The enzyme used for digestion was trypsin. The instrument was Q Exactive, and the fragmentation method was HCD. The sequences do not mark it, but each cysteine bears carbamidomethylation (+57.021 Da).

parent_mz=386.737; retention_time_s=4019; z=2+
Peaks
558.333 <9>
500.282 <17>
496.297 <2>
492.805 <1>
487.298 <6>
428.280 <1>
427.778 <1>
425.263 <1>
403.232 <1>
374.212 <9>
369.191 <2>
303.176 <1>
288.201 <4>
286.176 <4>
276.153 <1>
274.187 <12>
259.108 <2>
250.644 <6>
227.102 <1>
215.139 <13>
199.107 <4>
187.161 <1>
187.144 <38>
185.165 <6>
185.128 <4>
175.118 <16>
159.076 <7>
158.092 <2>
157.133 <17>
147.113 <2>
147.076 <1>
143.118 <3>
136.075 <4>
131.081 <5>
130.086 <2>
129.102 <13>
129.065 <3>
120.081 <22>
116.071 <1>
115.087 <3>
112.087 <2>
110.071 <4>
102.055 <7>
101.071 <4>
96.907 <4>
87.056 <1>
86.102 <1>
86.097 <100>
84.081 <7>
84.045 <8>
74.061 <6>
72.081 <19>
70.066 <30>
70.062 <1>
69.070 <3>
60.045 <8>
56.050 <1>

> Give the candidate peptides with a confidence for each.
TLAIAAGR, very strong, 99%

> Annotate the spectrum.
74.061: a(1), 86.097: immonium L/I, 101.071: AG-CO internal, 112.087: immonium R-NH3, 129.065: AG internal, 157.133: LA-CO internal, 158.092: y(1)-NH3, 175.118: y(1), 185.128: LA internal, 187.144: a(2), 215.139: b(2), 286.176: b(3), 303.176: y(3), 374.212: y(4), 487.298: y(5), 558.333: y(6)

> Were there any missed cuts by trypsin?
The peptide contains none.